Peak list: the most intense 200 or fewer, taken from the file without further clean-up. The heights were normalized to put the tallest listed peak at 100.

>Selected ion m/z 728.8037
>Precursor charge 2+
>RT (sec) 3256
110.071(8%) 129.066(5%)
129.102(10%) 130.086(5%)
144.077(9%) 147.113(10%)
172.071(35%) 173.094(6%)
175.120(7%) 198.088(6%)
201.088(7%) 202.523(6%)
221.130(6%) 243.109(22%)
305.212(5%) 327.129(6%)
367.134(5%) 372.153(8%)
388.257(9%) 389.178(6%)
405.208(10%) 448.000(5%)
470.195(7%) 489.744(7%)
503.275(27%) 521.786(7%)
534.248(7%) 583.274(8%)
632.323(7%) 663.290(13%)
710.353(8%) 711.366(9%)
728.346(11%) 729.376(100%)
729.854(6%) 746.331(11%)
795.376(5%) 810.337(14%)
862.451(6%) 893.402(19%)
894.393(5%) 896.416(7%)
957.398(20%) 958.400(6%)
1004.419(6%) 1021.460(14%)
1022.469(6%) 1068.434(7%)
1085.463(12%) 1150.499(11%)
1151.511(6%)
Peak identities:
a2: 144.077
b2: 172.071
y1: 175.120
b3: 243.109
b4: 372.153
y3: 405.208
y7-H2O++: 470.195
y4: 534.248
y5: 663.290
y6-CH4SO: 746.331
y6: 810.337
y7-CH4SO: 893.402
y7: 957.398
y7 iso1: 958.400
y8-CH4SO: 1021.460
y8-CH4SO iso1: 1022.469
y8-NH3: 1068.434
y8: 1085.463
y9-CH4SO: 1150.499
y9-CH4SO iso1: 1151.511
Hits:
1. [+57.0215]-GGAEQFM[+15.9949]EETER, probability 75%
2. anything else, probability 25%

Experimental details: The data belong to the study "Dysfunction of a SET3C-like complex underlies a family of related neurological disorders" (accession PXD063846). The biological source of the sample is Mus musculus. Cleavage enzyme: trypsin. The peptide ions were fragmented by HCD.